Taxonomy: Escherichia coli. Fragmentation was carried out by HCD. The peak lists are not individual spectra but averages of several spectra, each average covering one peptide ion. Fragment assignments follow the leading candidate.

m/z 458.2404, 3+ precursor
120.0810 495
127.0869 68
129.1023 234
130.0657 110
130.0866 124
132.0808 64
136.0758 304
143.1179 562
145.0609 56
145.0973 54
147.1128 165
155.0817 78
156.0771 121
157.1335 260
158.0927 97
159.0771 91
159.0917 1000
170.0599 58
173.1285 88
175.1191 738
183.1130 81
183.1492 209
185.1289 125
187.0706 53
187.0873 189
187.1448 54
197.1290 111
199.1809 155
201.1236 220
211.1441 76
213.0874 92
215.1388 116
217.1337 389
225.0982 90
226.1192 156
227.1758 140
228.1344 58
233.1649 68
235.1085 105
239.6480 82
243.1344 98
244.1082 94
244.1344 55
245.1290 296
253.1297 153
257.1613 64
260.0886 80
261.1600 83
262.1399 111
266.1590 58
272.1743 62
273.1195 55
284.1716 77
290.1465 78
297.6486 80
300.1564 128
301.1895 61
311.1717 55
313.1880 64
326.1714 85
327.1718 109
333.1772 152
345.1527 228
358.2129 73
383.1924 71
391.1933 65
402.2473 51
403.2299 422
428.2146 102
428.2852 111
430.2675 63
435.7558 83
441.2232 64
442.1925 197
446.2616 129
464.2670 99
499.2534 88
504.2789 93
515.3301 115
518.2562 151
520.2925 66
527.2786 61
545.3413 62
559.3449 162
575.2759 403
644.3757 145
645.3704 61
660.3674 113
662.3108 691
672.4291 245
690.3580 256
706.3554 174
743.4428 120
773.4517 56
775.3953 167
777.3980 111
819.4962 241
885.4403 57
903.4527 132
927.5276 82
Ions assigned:
175.1191,y1 +R
290.1465,y2 +D
403.2299,y3 +L
518.2562,y4 +D
575.2759,y5 +G
662.3108,y6 +S
775.3953,y7 +L
903.4527,y9 +GA
527.2786,b6
158.0927,y1-NH3
273.1195,y2-NH3
885.4403,y9-H2O
143.1179,a2
260.0886,internal-SGD
300.1564,internal-ADL
Top candidate: AVADLGALSGDLDR [0.99]
Intensity explained: 25%; Bonds covered: 9 of 13; Protein match: Probable acyltransferase FabY (fabY, P0ADQ2); Protein positions: 268-281; Residues whose order the peaks leave open: A1-L5